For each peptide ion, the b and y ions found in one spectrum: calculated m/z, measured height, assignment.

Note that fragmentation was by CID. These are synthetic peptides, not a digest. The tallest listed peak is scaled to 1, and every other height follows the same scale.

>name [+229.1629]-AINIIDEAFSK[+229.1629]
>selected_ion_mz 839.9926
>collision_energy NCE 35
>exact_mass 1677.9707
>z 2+
idx;Ion m/z;Height;Ion
1;301.207;0.383;b1+
2;376.276;0.583;y1+
3;414.291;0.467;b2+
4;463.308;0.233;y2+
5;528.334;0.583;b3+
6;610.376;0.283;y3+
7;641.418;0.483;b4+
8;681.413;0.350;y4+
9;754.502;0.300;b5+
10;810.456;0.783;y5+
11;869.529;1.000;b6+
12;925.483;0.500;y6+
13;998.572;0.300;b7+
14;1038.567;0.883;y7+
15;1069.609;0.250;b8+
16;1151.651;0.983;y8+
17;1216.677;0.150;b9+
18;1265.694;0.767;y9+
19;1303.710;0.383;b10+
20;1378.778;0.467;y10+
//

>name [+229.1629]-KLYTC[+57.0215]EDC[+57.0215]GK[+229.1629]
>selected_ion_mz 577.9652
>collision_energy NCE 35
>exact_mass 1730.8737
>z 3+
idx;Ion m/z;Height;Ion
1;297.168;0.124;y3++
2;317.710;0.022;b3++
3;354.681;0.157;y4++
4;358.265;0.022;b1+
5;368.234;0.056;b4++
6;376.276;0.337;y1+
7;419.202;0.101;y5++
8;433.297;0.764;y2+
9;448.249;0.146;b5++
10;471.349;0.157;b2+
11;499.218;0.472;y6++
12;512.770;0.416;b6++
13;549.742;0.674;y7++
14;570.284;1.000;b7++
15;593.328;0.382;y3+
16;631.273;0.135;y8++
17;634.413;0.303;b3+
18;650.299;0.753;b8++
19;678.810;0.247;b9++
20;687.815;0.067;y9++
21;708.355;0.360;y4+
22;735.460;0.169;b4+
23;837.397;0.090;y5+
24;895.491;0.067;b5+
25;997.428;0.045;y6+
26;1024.533;0.045;b6+
27;1139.560;0.067;b7+
//

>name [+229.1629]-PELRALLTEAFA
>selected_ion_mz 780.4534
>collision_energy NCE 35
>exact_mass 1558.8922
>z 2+
idx;Ion m/z;Height;Ion
1;237.123;0.010;y2+
2;455.290;0.020;b6++
3;456.266;0.130;b2+
4;511.832;0.050;b7++
5;552.824;0.010;y10++
6;562.355;0.070;b8++
7;569.350;0.010;b3+
8;626.877;0.690;b9++
9;651.335;0.020;y6+
10;662.395;1.000;b10++
11;725.451;0.080;b4+
12;735.930;0.690;b11++
13;764.419;0.020;y7+
14;909.572;0.040;b6+
15;991.557;0.010;y9+
16;1022.656;0.050;b7+
17;1104.641;0.130;y10+
18;1123.704;0.020;b8+
19;1252.746;0.040;b9+
20;1323.783;0.090;b10+
//

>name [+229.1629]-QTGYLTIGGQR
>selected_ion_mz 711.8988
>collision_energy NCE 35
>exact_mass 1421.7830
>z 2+
idx;Ion m/z;Height;Ion
1;358.229;0.160;b1+
2;417.220;0.070;y4+
3;459.276;0.070;b2+
4;482.764;0.010;y9++
5;516.298;0.060;b3+
6;530.305;0.050;y5+
7;631.352;0.110;y6+
8;679.361;1.000;b4+
9;744.436;0.070;y7+
10;792.445;0.130;b5+
11;893.493;0.160;b6+
12;907.500;0.060;y8+
13;964.521;0.170;y9+
14;1006.577;0.120;b7+
15;1063.599;0.060;b8+
16;1065.569;0.330;y10+
17;1120.620;0.040;b9+
18;1248.679;0.090;b10+
//

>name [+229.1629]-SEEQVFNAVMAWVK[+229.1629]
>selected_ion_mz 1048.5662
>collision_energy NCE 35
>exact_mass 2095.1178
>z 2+
idx;Ion m/z;Height;Ion
1;317.202;0.020;b1+
2;376.276;0.740;y1+
3;446.245;0.130;b2+
4;475.344;0.420;y2+
5;575.287;0.300;b3+
6;661.423;0.620;y3+
7;703.346;0.750;b4+
8;732.461;0.690;y4+
9;761.426;0.030;y11++
10;802.414;0.740;b5+
11;825.947;0.010;y12++
12;863.501;0.850;y5+
13;949.483;0.520;b6+
14;962.569;0.430;y6+
15;1033.607;0.430;y7+
16;1063.526;0.390;b7+
17;1134.563;0.760;b8+
18;1147.650;0.430;y8+
19;1233.631;0.930;b9+
20;1294.718;1.000;y9+
21;1364.672;0.590;b10+
22;1393.786;0.390;y10+
23;1435.709;0.680;b11+
24;1521.845;0.280;y11+
25;1621.788;0.340;b12+
26;1650.888;0.150;y12+
27;1720.857;0.480;b13+
28;1779.930;0.060;y13+
//

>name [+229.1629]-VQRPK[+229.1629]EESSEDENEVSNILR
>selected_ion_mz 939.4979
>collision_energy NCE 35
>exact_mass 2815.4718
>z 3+
idx;Ion m/z;Height;Ion
1;301.685;0.020;y5++
2;329.239;0.020;b1+
3;401.287;0.020;y3+
4;415.740;0.020;y7++
5;457.297;0.030;b2+
6;515.330;0.020;y4+
7;534.358;0.020;b5++
8;594.796;0.020;y10++
9;598.879;0.160;b6++
10;602.362;0.110;y5+
11;613.398;0.040;b3+
12;663.401;0.190;b7++
13;701.430;0.210;y6+
14;702.834;0.030;y12++
15;706.917;0.070;b8++
16;746.350;0.020;y13++
17;750.433;0.030;b9++
18;810.871;0.020;y14++
19;814.954;0.150;b10++
20;830.473;0.070;y7+
21;872.468;1.000;b11++
22;875.392;0.110;y15++
23;944.516;0.030;y8+
24;994.010;0.040;b13++
25;1054.021;0.080;y16++
26;1058.532;0.160;b14++
27;1073.559;0.340;y9+
28;1102.548;0.110;y17++
29;1108.066;0.070;b15++
30;1151.582;0.050;b16++
31;1180.598;0.010;y18++
32;1188.585;0.050;y10+
33;1208.603;0.260;b17++
34;1244.627;0.030;y19++
35;1265.145;0.090;b18++
36;1317.628;0.030;y11+
37;1321.687;0.390;b19++
38;1325.794;0.020;b7+
39;1404.660;0.050;y12+
40;1491.692;0.060;y13+
41;1620.735;0.040;y14+
42;1749.777;0.010;y15+
//

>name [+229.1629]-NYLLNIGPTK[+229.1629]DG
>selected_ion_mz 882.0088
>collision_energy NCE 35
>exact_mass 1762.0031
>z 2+
idx;Ion m/z;Height;Ion
1;344.213;0.030;b1+
2;507.276;0.180;b2+
3;548.324;0.040;y3+
4;620.361;0.280;b3+
5;649.372;0.020;y4+
6;733.445;0.230;b4+
7;746.425;0.200;y5+
8;786.979;0.120;b10++
9;803.446;0.700;y6+
10;844.493;1.000;b11++
11;847.488;0.450;b5+
12;916.530;0.180;y7+
13;960.572;0.360;b6+
14;1017.593;0.150;b7+
15;1030.573;0.260;y8+
16;1143.657;0.150;y9+
17;1215.693;0.020;b9+
18;1256.741;0.070;y10+
19;1419.804;0.010;y11+
//

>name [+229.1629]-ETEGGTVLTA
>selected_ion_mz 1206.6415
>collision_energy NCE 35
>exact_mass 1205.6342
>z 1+
idx;Ion m/z;Height;Ion
1;359.213;0.069;b1+
2;460.260;0.103;b2+
3;561.324;0.069;y6+
4;589.303;0.345;b3+
5;646.325;0.172;b4+
6;703.346;0.172;b5+
7;804.394;0.586;b6+
8;903.462;1.000;b7+
9;1016.546;0.689;b8+
10;1117.594;0.172;b9+
//

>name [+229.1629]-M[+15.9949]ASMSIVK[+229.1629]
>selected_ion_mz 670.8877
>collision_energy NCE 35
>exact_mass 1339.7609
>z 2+
idx;Ion m/z;Height;Ion
1;376.276;1.000;y1+
2;377.206;0.490;b1+
3;403.754;0.010;y5++
4;447.270;0.020;y6++
5;448.243;0.120;b2+
6;475.344;0.690;y2+
7;535.275;0.180;b3+
8;588.428;0.320;y3+
9;675.460;0.300;y4+
10;753.347;0.150;b5+
11;806.501;0.340;y5+
12;866.431;0.270;b6+
13;893.533;0.450;y6+
14;964.570;0.770;y7+
15;965.500;0.770;b7+
//

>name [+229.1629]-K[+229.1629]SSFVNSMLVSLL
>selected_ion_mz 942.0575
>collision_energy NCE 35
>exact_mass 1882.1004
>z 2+
idx;Ion m/z;Height;Ion
1;587.428;0.020;b1+
2;604.856;0.110;b7++
3;670.376;0.260;b8++
4;726.918;0.550;b9++
5;762.443;0.060;y7+
6;776.452;1.000;b10++
7;819.968;0.630;b11++
8;876.486;0.100;y8+
9;908.561;0.020;b4+
10;1007.629;0.040;b5+
11;1121.672;0.020;b6+
12;1122.623;0.020;y10+
13;1208.704;0.020;b7+
14;1209.655;0.010;y11+
15;1339.744;0.030;b8+
16;1452.828;0.030;b9+
17;1551.897;0.010;b10+
//

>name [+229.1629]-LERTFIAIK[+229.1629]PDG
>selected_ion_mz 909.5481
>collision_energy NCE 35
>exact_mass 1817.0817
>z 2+
idx;Ion m/z;Height;Ion
1;472.297;0.010;b2+
2;628.398;0.020;b3+
3;645.377;0.070;y4+
4;673.903;0.060;y10++
5;738.425;0.010;y11++
6;758.461;0.030;y5+
7;765.992;0.390;b9++
8;814.519;0.020;b10++
9;829.498;0.040;y6+
10;872.032;1.000;b11++
11;876.514;0.050;b5+
12;989.598;0.020;b6+
13;1060.635;0.030;b7+
14;1089.651;0.010;y8+
15;1173.719;0.070;b8+
16;1190.698;0.040;y9+
//